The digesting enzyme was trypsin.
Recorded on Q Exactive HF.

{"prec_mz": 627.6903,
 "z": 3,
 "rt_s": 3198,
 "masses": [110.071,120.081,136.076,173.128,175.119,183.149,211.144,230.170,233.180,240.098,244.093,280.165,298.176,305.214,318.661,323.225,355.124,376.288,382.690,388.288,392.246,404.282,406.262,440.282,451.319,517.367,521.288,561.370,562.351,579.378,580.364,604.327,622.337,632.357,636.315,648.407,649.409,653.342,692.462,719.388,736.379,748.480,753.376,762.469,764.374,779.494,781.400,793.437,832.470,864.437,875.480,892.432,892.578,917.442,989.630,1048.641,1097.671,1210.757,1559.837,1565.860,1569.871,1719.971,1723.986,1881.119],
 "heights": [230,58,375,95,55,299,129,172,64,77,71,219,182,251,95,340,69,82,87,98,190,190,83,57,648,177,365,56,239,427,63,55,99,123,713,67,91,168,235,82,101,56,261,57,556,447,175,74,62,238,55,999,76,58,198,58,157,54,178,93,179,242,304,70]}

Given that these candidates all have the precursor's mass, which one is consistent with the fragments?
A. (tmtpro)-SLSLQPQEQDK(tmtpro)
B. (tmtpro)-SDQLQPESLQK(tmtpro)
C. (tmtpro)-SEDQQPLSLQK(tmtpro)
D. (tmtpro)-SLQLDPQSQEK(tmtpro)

Selected: C, (tmtpro)-SEDQQPLSLQK(tmtpro). Matched b and y fragment ions: 2 for A, 5 for B, 11 for C and 3 for D.

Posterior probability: 99%
Explained peaks:
892.432: b5+
636.315: b3+
451.319: y1+
764.374: b4+
779.494: y4+
579.378: y2+
521.288: b2+
183.149: internal PL-CO
305.214: intact tag
562.351: y2-NH3+
864.437: a5+
692.462: y3+
280.165: internal PLS-H2O
989.630: y6+
392.246: b1+
298.176: internal PLS
211.144: internal PL
736.379: a4+
892.578: y5+
244.093: internal DQ
762.469: y4-NH3+
561.370: y2-H2O+